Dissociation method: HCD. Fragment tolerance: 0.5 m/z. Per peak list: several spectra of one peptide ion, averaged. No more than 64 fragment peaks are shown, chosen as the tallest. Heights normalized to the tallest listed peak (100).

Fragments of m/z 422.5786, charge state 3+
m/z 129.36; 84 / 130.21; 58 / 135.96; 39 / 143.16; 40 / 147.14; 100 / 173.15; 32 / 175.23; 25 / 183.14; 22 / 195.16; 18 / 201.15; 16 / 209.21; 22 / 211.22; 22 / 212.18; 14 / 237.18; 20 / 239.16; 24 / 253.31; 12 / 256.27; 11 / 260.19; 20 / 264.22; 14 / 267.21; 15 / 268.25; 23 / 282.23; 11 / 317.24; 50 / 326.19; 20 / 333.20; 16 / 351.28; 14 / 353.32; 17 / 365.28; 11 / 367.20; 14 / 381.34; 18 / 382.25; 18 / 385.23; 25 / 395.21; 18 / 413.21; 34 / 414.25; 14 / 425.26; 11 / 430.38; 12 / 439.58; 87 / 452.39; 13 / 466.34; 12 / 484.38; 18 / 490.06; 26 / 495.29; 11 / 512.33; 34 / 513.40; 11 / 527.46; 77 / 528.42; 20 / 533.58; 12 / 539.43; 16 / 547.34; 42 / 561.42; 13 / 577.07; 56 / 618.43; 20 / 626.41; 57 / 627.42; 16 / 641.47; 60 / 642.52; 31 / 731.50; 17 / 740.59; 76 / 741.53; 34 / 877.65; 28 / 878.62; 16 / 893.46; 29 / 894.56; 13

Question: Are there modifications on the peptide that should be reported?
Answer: No, nothing to report.

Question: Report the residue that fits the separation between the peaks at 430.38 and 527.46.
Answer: The residue matching the gap of 97.08 is proline (P), residue mass 97.05.

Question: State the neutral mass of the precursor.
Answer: Computed: 1264.714 Da. Method: (m/z − 1.00728) × 3.

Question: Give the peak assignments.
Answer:
| m/z | ion |
|---|---|
| 147.14 | y1 +K |
| 317.24 | y3 +GI |
| 430.38 | y4 +L |
| 527.46 | y5 +P |
| 641.47 | y6 +N |
| 740.59 | y7 +V |
| 877.65 | y8 +H |
| 439.58 | y8^2+ |
| 490.06 | y9^2+ +T |
| 533.58 | y10^2+ +S |
| 577.07 | y11^2+ +S |
| 201.15 | b2 +IS |
| 466.34 | b9-H2O^2+ |
| 173.15 | a2 |
| 260.19 | y2 or a3 |
| 528.42 | y5 iso1 |
| 642.52 | y6 iso1 |
| 741.53 | y7 iso1 |
| 878.62 | y8 iso1 |

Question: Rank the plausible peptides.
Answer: ISSTHVNPLGIK
Chance of being right: 99%

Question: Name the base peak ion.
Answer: m/z 147.14 = y1; the last residue (K), charge 1+.

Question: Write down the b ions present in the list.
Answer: b2.

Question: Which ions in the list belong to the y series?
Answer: y1, y3, y4, y5, y6, y7, y8, y9, y10 and y11.